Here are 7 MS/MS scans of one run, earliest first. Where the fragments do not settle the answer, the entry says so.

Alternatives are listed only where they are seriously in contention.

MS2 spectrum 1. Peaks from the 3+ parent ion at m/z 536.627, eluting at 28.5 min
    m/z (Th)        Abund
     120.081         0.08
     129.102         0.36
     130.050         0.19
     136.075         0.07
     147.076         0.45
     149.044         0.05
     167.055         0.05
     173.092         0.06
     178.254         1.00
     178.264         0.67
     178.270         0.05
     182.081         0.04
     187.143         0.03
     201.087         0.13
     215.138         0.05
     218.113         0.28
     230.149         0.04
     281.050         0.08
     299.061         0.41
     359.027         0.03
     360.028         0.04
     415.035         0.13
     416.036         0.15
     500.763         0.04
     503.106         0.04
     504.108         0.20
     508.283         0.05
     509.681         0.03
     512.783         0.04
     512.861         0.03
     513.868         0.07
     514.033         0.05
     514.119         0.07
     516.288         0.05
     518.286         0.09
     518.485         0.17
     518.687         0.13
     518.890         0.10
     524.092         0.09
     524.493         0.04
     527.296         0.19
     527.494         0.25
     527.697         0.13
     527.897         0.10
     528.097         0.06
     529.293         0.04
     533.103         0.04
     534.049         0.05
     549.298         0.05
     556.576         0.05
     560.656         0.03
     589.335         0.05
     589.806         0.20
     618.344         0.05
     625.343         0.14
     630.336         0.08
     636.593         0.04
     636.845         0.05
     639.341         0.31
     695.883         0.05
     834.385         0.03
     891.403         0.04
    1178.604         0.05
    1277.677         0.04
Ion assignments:
  130.050 y1-17
  147.076 y1
  187.143 a2
  201.087 y2-17
  215.138 b2
  218.113 y2
  589.335 b5
  589.806 b11(2+)
  639.341 b12(2+)
  695.883 b13(2+)
  1178.604 b11
  1277.677 b12
Potential peptides:
1. ITKVM[Oxidation]SKSSAEVIAQ | 0.98
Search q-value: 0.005

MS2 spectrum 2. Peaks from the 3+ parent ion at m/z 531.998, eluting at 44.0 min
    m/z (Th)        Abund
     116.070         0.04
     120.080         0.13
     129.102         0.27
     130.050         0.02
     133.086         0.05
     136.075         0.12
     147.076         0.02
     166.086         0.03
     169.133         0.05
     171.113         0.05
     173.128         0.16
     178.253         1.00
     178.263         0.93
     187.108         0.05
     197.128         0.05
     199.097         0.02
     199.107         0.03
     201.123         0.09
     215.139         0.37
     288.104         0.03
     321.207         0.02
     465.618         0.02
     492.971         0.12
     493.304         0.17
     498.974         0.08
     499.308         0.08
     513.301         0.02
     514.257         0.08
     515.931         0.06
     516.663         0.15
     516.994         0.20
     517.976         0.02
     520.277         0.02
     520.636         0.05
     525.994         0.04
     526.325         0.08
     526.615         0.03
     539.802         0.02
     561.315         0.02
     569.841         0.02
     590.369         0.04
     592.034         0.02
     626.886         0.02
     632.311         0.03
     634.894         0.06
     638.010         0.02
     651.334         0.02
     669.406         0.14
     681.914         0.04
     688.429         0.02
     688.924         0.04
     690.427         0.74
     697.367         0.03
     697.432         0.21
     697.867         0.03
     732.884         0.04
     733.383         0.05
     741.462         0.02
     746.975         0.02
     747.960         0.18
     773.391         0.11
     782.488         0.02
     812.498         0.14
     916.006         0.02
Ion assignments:
  173.128 a2
  197.128 y2-18
  201.123 b2
  215.139 y2
  525.994 precursor-18(3+)
  526.325 precursor-17(3+)
  569.841 b10(2+)
  669.406 b6
  681.914 b12-17(2+)
  688.429 y12-18(2+)
  688.924 y12-17(2+)
  690.427 b12(2+)
  697.432 y12(2+)
  741.462 y6
  746.975 y13(2+)
  782.488 b7
  812.498 y7
Potential peptides:
1. TVLRQAIAERIKPV | 0.98
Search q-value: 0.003

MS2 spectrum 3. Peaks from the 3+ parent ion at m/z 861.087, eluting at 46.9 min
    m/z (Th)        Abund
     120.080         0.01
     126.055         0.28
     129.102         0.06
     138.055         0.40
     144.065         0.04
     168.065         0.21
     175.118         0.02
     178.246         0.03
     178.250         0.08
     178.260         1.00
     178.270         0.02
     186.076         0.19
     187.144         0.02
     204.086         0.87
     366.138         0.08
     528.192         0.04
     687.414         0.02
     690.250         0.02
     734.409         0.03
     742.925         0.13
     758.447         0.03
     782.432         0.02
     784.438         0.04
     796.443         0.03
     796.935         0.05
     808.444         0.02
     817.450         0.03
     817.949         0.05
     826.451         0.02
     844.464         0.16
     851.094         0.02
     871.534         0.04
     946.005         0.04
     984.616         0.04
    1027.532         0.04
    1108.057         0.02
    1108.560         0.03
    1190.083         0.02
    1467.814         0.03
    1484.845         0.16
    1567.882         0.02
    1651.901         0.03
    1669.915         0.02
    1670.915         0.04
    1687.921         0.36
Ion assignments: no ion series assigned
Potential peptides: unidentified

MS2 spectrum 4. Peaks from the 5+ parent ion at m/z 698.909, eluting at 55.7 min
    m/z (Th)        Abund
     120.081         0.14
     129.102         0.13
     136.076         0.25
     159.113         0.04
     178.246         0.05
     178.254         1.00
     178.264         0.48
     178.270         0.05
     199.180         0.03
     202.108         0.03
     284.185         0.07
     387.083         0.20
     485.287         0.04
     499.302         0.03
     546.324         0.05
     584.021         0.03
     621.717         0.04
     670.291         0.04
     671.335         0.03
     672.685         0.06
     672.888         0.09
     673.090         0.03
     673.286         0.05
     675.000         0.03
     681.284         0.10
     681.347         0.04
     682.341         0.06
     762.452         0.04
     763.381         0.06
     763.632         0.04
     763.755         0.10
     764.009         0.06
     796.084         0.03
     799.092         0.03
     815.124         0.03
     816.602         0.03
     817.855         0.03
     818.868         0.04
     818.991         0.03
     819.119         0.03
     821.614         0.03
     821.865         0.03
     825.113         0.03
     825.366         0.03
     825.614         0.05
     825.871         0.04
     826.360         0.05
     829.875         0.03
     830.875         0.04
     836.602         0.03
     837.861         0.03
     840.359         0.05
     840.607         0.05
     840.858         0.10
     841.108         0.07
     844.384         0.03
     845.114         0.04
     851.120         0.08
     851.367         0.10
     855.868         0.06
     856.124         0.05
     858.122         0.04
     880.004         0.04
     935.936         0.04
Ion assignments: no ion series assigned
Potential peptides: unknown

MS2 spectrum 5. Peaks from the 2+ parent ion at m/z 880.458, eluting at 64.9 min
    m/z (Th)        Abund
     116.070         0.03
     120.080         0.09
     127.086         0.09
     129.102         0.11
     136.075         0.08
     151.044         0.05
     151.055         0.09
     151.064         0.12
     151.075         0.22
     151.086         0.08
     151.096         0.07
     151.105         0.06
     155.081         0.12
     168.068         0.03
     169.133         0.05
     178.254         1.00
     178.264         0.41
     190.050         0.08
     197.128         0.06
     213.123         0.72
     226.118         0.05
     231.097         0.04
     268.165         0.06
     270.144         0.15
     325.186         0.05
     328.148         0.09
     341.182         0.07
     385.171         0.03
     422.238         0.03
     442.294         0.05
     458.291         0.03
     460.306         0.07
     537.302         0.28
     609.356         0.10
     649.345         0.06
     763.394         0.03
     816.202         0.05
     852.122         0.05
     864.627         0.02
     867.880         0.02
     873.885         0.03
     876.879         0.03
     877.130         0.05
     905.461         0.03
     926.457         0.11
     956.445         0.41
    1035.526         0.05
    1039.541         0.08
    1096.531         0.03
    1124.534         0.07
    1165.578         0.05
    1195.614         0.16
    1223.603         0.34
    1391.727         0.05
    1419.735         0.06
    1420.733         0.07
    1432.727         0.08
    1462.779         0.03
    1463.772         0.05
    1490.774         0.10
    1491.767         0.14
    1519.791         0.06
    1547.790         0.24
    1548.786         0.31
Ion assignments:
  116.070 y1
  120.080 F immonium
  136.075 Y immonium
  213.123 y2
  226.118 internal AGP
  268.165 internal PAV
  270.144 y3
  325.186 internal PVAG
  341.182 y4
  422.238 internal PVAGP
  537.302 y6
  956.445 b8
  1124.534 b10
  1195.614 a11
  1223.603 b11
  1391.727 a13
  1419.735 b13
  1420.733 b13 13C
  1490.774 b14
  1491.767 b14 13C
  1519.791 a15
  1547.790 b15
  1548.786 b15 13C
Potential peptides:
1. YSSIRSFDPAVPVAGPP | 0.90
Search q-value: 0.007

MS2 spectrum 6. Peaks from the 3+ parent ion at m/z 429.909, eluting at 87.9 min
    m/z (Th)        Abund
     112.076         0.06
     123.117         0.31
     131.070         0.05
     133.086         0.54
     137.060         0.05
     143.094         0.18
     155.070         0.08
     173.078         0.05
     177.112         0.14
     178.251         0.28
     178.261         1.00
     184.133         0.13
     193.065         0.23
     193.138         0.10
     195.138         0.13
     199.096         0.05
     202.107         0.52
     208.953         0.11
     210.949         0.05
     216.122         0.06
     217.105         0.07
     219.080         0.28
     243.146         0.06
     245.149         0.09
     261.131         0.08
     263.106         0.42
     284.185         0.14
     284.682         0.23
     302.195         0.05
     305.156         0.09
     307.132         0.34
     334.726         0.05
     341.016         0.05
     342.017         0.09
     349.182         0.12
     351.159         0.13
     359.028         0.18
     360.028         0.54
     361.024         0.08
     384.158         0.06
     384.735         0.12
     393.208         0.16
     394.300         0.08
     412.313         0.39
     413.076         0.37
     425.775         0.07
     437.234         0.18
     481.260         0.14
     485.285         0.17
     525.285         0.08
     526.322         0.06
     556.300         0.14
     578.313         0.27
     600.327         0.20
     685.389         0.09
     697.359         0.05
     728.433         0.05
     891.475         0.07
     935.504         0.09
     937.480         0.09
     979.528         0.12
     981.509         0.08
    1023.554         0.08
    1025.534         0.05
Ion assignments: no ion series assigned
Potential peptides: no confident match

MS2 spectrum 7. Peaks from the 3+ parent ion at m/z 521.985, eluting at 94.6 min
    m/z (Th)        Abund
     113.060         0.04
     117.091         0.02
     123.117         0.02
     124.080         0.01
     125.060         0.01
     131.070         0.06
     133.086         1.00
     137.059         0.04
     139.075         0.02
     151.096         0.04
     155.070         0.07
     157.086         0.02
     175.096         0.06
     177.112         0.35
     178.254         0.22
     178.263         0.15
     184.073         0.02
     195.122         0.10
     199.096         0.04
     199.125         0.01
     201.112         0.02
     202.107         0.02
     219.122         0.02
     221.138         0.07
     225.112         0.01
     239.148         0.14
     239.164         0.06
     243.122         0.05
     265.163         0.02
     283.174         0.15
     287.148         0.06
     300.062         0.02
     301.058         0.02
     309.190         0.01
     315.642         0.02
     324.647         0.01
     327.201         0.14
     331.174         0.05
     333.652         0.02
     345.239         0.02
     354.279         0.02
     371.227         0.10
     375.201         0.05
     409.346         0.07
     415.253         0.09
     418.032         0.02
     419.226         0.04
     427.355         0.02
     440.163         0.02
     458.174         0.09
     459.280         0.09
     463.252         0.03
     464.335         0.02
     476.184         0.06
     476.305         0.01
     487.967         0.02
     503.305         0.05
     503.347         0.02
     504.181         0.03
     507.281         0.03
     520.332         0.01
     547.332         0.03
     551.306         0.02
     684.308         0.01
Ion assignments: no ion series assigned
Potential peptides: no peptide assigned

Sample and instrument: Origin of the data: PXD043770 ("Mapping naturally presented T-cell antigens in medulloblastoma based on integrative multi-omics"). Species sampled: Homo sapiens. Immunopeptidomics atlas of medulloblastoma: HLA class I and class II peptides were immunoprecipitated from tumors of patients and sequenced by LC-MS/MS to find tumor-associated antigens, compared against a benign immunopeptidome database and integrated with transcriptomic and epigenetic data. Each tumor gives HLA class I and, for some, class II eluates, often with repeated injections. Experimental condition: material: brain tumor tissue; clinical group: medulloblastoma; extract: HLA class II immunoprecipitation (Tü39 and L243). Digestion enzyme: none used. MS instrument: Orbitrap Fusion Lumos | fragmentation: HCD.